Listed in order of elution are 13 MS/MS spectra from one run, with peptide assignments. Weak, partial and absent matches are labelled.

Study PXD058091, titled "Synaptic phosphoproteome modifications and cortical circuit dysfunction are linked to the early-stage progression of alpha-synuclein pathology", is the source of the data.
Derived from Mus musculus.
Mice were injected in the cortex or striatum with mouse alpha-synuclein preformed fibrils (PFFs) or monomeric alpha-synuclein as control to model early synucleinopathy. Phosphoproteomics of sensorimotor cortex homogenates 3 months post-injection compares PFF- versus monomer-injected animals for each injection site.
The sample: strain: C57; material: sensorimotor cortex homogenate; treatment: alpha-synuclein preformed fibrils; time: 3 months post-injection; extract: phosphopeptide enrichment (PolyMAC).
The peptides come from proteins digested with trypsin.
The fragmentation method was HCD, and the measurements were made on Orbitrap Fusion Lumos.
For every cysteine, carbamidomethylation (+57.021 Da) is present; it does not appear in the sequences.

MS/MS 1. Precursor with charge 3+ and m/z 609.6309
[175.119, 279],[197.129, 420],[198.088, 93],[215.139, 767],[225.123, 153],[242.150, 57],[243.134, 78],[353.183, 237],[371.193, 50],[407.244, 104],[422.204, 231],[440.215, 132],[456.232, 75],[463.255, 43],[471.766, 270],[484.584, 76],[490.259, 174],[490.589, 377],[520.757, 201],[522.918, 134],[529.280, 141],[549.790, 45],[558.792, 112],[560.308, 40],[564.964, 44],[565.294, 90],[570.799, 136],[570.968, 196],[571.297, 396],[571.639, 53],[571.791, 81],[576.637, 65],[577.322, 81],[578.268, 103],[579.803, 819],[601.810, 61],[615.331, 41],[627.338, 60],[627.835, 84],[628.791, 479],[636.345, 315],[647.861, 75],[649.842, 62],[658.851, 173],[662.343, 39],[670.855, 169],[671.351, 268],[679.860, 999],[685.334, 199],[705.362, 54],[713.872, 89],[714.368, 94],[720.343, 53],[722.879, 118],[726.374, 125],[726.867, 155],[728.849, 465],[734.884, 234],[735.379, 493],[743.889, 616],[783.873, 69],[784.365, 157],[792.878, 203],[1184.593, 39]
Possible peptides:
1) EIQSITDES[Phospho]RGSIRR: tentative
2) EIQSITDESRGS[Phospho]IRR: tentative
The site of the modification is ambiguous.
Assignments for the first candidate: 679.860 y(12)-H3PO4²⁺ | 579.803 y(10)-H3PO4²⁺ | 215.139 a(2) | 743.889 y(13)-H3PO4²⁺ | 628.791 y(10)²⁺ | 728.849 y(12)²⁺ | 636.345 y(11)-H3PO4²⁺ | 175.119 y(1) | 471.766 y(8)-H3PO4²⁺ | 353.183 b(3)-H2O | 792.878 y(13)²⁺ | 520.757 y(8)²⁺ | 685.334 y(11)²⁺ | 784.365 y(13)-NH3²⁺ | 225.123 b(2)-H2O | 529.280 y(9)-H3PO4²⁺ | 440.215 b(4)-H2O | 407.244 y(7)-H3PO4²⁺ | 578.268 y(9)²⁺ | 243.134 b(2) | 456.232 y(7)²⁺ | 783.873 y(13)-H2O²⁺ | 242.150 internal-IQ | 720.343 y(12)-NH3²⁺ | 371.193 b(3)

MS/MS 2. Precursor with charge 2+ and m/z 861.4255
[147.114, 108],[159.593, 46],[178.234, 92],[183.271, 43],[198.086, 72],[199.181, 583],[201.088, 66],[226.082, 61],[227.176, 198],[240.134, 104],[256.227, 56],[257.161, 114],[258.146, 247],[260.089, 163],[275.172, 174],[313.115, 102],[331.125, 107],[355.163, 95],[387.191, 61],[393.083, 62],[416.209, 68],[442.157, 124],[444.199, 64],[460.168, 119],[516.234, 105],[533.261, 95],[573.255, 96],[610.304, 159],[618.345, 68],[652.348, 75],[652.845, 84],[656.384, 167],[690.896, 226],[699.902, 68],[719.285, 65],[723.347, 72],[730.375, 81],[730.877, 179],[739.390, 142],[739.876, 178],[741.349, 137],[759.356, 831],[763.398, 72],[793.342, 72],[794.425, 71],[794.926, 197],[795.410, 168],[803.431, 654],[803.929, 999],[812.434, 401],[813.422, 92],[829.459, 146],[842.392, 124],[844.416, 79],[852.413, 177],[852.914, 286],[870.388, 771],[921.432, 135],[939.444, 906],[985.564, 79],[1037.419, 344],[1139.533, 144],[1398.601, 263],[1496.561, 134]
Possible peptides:
1) QDS[Phospho]PTKRPALCIQK: fairly confident
Assignments: 812.434 precursor-H3PO4²⁺ | 852.914 precursor-NH3²⁺ | 258.146 y(2)-NH3 | 690.896 y(12)-H3PO4²⁺ | 730.877 y(12)-H2O²⁺ | 739.876 y(12)²⁺ | 852.413 precursor-H2O²⁺ | 275.172 y(2) | 795.410 b(7)-H3PO4 | 656.384 y(11)²⁺ | 829.459 y(7) | 739.390 b(13)-H3PO4²⁺ | 257.161 y(2)-H2O | 147.114 y(1) | 313.115 b(3)-H3PO4 | 985.564 y(8) | 719.285 b(6)-H2O | 393.083 b(3)-H2O | 226.082 b(2)-H2O

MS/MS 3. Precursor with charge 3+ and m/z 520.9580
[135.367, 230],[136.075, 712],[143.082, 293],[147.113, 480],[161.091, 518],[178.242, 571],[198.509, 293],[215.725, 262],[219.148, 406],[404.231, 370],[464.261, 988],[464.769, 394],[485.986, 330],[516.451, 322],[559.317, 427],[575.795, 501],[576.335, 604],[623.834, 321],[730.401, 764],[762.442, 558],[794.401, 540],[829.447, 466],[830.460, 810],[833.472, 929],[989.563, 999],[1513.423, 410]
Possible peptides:
1) TSGVVQGVASVAEKTK: fairly confident
Assignments: 989.563 y(10) | 833.472 y(8) | 576.335 y(5) | 762.442 y(7) | 161.091 a(2) | 147.113 y(1) | 559.317 y(11)²⁺

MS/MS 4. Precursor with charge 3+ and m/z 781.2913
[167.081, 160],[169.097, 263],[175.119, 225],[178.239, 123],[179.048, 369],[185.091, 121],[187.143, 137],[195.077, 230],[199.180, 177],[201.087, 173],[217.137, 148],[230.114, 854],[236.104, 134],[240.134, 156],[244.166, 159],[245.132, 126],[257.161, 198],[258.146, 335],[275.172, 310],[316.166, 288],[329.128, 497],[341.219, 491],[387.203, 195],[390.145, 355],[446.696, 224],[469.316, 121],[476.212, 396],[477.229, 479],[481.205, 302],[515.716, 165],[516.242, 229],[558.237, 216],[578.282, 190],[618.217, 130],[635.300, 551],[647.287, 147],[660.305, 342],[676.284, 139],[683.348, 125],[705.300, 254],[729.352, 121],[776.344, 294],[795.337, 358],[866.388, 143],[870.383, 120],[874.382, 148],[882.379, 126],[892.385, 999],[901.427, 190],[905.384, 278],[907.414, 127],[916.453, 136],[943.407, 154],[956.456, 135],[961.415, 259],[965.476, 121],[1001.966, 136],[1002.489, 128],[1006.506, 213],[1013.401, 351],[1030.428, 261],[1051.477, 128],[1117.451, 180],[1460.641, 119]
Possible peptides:
1) TQCPAFAEMSCS[Phospho]PCGTSDQK: fairly confident
Assignments: 892.385 y(8) | 230.114 b(2) | 635.300 y(6) | 329.128 internal-CPA | 477.229 y(4) | 795.337 y(7) | 390.145 b(3) | 258.146 y(2)-NH3 | 275.172 y(2) | 481.205 y(9)-H3PO4²⁺ | 776.344 b(7) | 316.166 internal-PAF | 905.384 b(8) | 169.097 internal-PA | 961.415 y(9)-H3PO4 | 705.300 b(6) | 446.696 y(8)²⁺ | 558.237 b(5) | 257.161 y(2)-H2O | 387.203 internal-PAFA | 578.282 y(5) | 201.087 internal-AE | 874.382 y(8)-H2O | 647.287 internal-PAFAEM | 618.217 internal-PCGTSD

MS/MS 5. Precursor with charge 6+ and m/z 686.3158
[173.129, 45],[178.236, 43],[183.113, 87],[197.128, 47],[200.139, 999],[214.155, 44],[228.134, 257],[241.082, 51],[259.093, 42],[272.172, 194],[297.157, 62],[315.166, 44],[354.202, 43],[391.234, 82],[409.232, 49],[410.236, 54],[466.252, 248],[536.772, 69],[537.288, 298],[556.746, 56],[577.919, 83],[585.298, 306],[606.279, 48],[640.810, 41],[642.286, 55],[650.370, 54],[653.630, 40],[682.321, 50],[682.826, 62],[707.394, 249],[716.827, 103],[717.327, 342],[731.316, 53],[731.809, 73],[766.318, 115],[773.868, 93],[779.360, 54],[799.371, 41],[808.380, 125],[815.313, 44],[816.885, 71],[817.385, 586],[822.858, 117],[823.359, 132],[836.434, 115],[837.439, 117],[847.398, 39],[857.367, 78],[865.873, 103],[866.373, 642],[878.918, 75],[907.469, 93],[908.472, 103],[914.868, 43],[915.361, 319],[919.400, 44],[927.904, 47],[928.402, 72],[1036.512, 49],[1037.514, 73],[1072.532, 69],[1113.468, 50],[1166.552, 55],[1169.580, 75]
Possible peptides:
1) QIAQS[Phospho]KEDDDVIVNKPHVSDEEEEEPPFYHHPFK: tentative
Assignments: 585.298 y(9)²⁺ | 391.234 y(3) | 1169.580 y(9) | 1072.532 y(8) | 536.772 y(8)²⁺ | 556.746 b(10)-H3PO4²⁺ | 606.279 b(11)-H3PO4²⁺ | 214.155 a(2) | 640.810 y(10)-H2O²⁺

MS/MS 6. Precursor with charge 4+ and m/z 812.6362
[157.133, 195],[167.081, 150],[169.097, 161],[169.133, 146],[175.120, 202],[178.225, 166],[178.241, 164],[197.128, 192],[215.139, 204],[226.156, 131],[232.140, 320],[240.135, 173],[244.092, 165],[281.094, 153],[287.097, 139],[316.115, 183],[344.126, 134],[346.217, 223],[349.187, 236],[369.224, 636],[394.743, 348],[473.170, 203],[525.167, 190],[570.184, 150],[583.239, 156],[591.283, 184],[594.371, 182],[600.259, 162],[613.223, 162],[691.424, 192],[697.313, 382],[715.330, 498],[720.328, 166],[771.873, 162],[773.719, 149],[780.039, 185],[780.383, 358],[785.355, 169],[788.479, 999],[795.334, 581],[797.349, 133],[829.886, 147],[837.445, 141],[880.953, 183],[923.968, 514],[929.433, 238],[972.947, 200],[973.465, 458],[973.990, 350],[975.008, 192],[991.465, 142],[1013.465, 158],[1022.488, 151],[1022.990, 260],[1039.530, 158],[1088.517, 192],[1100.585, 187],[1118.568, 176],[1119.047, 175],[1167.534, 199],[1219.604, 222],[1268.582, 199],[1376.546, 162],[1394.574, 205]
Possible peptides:
1) IADGNEITTGTMVSSIDSEKQDS[Phospho]PPPKPPR: leaning
2) IADGNEITTGTMVSSIDS[Phospho]EKQDSPPPKPPR: doubtful
The site of the modification is ambiguous.
Assignments for the first candidate: 788.479 y(7) | 369.224 y(3) | 923.968 y(17)-H3PO4²⁺ | 780.383 y(14)-H3PO4²⁺ | 394.743 y(7)²⁺ | 1022.990 y(18)²⁺ 13C | 929.433 y(16)²⁺ | 346.217 y(6)²⁺ | 175.120 y(1) | 972.947 y(17)²⁺ | 157.133 a(2) | 691.424 y(6) | 1100.585 y(10)-H3PO4 | 594.371 y(5) | 244.092 internal-ADG | 600.259 b(6) | 771.873 y(13)²⁺ | 583.239 b(6)-NH3 | 1022.488 y(18)²⁺ | 287.097 internal-DGN

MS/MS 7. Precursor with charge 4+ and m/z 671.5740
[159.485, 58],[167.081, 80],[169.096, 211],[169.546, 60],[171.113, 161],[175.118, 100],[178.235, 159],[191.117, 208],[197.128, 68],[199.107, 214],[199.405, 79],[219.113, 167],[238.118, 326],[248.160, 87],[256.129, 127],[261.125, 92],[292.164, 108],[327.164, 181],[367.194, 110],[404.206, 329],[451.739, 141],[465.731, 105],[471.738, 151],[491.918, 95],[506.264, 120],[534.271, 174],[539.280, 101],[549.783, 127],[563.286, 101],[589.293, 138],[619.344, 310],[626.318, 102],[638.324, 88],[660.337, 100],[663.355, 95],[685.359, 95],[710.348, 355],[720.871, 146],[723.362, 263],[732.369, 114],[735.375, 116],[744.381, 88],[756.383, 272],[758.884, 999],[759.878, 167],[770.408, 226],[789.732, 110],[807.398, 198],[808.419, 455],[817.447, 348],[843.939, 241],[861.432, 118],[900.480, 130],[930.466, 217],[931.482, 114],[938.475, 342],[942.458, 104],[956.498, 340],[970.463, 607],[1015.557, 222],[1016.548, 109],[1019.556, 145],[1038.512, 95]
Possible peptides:
1) FAYKAEPYVAS[Phospho]EYKTVHEELTK: fairly confident
Assignments: 758.884 y(13)-H3PO4²⁺ | 970.463 b(8) | 808.419 y(14)-H3PO4²⁺ | 710.348 b(6) | 938.475 y(16)-H3PO4²⁺ | 956.498 y(8) | 404.206 b(7)²⁺ | 756.383 y(6) | 723.362 y(12)-H3PO4²⁺ | 191.117 a(2) | 807.398 b(7) | 219.113 b(2) | 171.113 internal-VA | 292.164 internal-YK | 1038.512 y(18)-H3PO4²⁺ | 248.160 y(2)

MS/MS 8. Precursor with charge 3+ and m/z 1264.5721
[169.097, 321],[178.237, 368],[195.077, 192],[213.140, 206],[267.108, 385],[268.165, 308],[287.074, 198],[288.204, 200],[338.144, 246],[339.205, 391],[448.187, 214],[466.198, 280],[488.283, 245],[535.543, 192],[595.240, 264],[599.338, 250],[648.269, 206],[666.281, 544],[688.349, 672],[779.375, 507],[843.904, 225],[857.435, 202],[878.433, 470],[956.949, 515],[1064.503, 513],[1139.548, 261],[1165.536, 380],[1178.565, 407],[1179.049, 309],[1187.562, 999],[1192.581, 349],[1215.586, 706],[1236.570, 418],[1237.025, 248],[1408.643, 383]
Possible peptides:
1) EHAQEAIVWQQPPPTS[Phospho]PEPLEDEDRQTDAELR: leaning
2) EHAQEAIVWQQPPPT[Phospho]SPEPLEDEDRQTDAELR: doubtful
The site of the modification is ambiguous.
Assignments for the first candidate: 1187.562 y(21)-H3PO4²⁺ | 666.281 b(6) | 956.949 y(16)²⁺ | 1064.503 b(9) | 779.375 b(7) | 878.433 b(8) | 1236.570 y(21)²⁺ | 267.108 b(2) | 1408.643 y(24)-H3PO4²⁺ | 1192.581 b(10) | 466.198 b(4) | 595.240 b(5) | 338.144 b(3) | 488.283 y(4) | 843.904 y(14)²⁺ | 448.187 b(4)-H2O | 648.269 b(6)-H2O | 288.204 y(2)

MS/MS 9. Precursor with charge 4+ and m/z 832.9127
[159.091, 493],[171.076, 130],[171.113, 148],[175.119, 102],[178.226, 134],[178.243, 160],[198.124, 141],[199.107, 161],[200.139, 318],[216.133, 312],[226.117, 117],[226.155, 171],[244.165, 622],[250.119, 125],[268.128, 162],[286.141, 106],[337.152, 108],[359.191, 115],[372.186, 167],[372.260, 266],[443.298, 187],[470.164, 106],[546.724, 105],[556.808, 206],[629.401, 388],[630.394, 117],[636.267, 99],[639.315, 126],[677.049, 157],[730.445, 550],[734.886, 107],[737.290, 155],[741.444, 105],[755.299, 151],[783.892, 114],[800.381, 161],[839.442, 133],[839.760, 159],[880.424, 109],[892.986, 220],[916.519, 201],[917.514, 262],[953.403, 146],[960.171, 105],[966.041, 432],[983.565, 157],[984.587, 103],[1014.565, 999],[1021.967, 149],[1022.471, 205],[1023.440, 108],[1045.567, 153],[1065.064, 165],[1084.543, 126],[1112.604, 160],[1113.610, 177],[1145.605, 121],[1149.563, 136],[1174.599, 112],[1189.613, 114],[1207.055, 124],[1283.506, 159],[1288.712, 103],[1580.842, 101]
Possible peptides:
1) SKSS[Phospho]PTSPTSCTPPPRPPVLEEWTSVAKPK: leaning
2) SKS[Phospho]SPTSPTSCTPPPRPPVLEEWTSVAKPK: doubtful
The site of the modification is ambiguous.
Assignments for the first candidate: 1014.565 y(18)²⁺ | 244.165 y(2) | 730.445 y(7) | 159.091 imm. W | 966.041 y(17)²⁺ | 629.401 y(6) | 200.139 internal-AK | 216.133 b(2) | 372.260 y(3) | 917.514 y(16)²⁺ | 916.519 y(8) | 443.298 y(4) | 226.155 y(2)-H2O | 372.186 b(4)-H3PO4 | 199.107 b(2)-NH3 | 1283.506 b(12)-H2O | 737.290 b(7)-H2O | 1045.567 y(9) | 755.299 b(7) | 171.113 internal-VA | 953.403 b(9) | 198.124 b(2)-H2O | 1207.055 b(22)²⁺ | 359.191 internal-TSVA | 1174.599 y(10) | 470.164 b(4) | 286.141 b(3)-NH3

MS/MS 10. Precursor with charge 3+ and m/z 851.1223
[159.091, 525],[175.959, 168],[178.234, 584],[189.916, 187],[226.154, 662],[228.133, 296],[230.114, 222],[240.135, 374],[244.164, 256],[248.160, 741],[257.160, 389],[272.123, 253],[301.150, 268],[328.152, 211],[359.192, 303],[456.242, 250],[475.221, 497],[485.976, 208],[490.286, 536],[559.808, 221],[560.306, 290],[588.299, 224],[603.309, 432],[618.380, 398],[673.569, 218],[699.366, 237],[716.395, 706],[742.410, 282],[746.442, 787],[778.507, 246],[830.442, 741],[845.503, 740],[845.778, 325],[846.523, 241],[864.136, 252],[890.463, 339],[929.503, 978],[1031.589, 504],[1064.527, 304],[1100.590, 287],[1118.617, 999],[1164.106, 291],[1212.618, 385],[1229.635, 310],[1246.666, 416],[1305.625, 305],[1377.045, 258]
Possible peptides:
1) KPTEFIGGVSSTTQSWVQKLETK: confident
Assignments: 1118.617 y(9) | 929.503 b(9) | 746.442 y(6) | 830.442 b(8) | 248.160 y(2) | 845.503 y(7) | 716.395 b(6) | 226.154 b(2) | 490.286 y(4) | 159.091 imm. W | 1031.589 y(8) | 475.221 internal-PTEF | 603.309 b(5) | 1246.666 y(10) | 618.380 y(5) | 257.160 internal-QK | 1229.635 y(10)-NH3 | 359.192 y(3)-H2O | 228.133 internal-VQ | 560.306 y(9)²⁺ 13C | 1100.590 y(9)-H2O | 301.150 internal-GGVS | 456.242 b(4) | 699.366 b(6)-NH3 | 588.299 internal-PTEFI | 230.114 internal-TQ | 559.808 y(9)²⁺ | 328.152 internal-PTE

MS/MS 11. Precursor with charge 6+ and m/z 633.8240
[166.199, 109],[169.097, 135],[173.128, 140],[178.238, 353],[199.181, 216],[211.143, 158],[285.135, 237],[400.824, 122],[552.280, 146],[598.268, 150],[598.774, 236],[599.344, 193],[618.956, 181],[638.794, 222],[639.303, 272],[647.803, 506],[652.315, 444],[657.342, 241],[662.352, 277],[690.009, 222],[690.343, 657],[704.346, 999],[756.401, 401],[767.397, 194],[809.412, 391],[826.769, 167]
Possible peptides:
1) FHLNDLACHSVLPLLLTTSHHNALRT[Phospho]PNVGNQK: doubtful
2) FHLNDLACHSVLPLLLTTS[Phospho]HHNALRTPNVGNQK: doubtful
3) FHLNDLACHSVLPLLLT[Phospho]TSHHNALRTPNVGNQK: doubtful
4) FHLNDLACHSVLPLLLTT[Phospho]SHHNALRTPNVGNQK: doubtful
The site of the modification is ambiguous.
Assignments for the first candidate: 704.346 b(12)²⁺ | 647.803 b(11)²⁺ | 652.315 y(17)³⁺ | 756.401 y(7) | 809.412 b(14)²⁺ | 285.135 b(2) | 690.009 y(18)³⁺ | 638.794 b(11)-H2O²⁺ | 211.143 internal-LP | 598.268 b(10)²⁺

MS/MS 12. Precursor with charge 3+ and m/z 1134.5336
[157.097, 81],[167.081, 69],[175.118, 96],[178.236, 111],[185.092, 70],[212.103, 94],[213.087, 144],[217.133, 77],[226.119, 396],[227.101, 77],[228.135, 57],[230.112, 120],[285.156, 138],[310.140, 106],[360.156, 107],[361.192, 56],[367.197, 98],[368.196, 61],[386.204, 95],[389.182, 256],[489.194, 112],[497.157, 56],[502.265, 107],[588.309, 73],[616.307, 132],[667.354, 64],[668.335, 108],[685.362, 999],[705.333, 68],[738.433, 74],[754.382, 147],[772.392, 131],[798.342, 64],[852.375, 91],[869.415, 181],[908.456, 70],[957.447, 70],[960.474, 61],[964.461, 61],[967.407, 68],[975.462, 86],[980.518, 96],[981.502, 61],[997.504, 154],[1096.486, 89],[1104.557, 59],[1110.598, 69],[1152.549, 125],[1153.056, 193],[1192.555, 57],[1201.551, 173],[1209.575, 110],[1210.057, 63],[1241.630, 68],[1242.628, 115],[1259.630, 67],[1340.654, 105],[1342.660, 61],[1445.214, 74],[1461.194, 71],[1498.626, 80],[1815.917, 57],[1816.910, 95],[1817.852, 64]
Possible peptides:
1) GVQTPQYLNPFDEPETFVMIKDS[Phospho]PPQSTR: fairly confident
Assignments: 685.362 y(6) | 389.182 internal-PQY | 869.415 y(8)-H3PO4 | 997.504 y(9)-H3PO4 | 754.382 y(7)-H3PO4 | 285.156 b(3) | 616.307 internal-PQYLN | 1209.575 b(21)-NH3²⁺ | 668.335 y(6)-NH3 | 360.156 internal-PFD | 502.265 internal-PQYL | 175.118 y(1) | 386.204 b(4) | 157.097 b(2) | 588.309 y(5) | 1110.598 y(10)-H3PO4 | 1241.630 y(11)-H3PO4 | 667.354 y(6)-H2O | 1342.660 b(12)-H2O | 368.196 b(4)-H2O

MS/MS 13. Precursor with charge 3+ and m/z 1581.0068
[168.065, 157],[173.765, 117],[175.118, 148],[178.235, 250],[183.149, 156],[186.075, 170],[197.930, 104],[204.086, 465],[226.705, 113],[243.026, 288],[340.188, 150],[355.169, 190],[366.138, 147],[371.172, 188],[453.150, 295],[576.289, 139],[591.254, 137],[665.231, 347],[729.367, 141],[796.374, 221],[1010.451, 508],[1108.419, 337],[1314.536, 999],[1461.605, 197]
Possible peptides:
1) [Acetyl]-SRS[Phospho]PDAKEDPVECPLCMEPLEIDDINFFPCTCGYQICR: tentative
2) [Acetyl]-S[Phospho]RSPDAKEDPVECPLCMEPLEIDDINFFPCTCGYQICR: doubtful
The site of the modification is ambiguous.
Assignments for the first candidate: 1314.536 y(10) | 1010.451 b(9)-H3PO4 | 665.231 b(5) | 1108.419 b(9) | 453.150 b(3) | 796.374 y(6) | 1461.605 y(11) | 355.169 b(3)-H3PO4 | 371.172 internal-CPL | 340.188 internal-EPL | 175.118 y(1) | 576.289 y(4)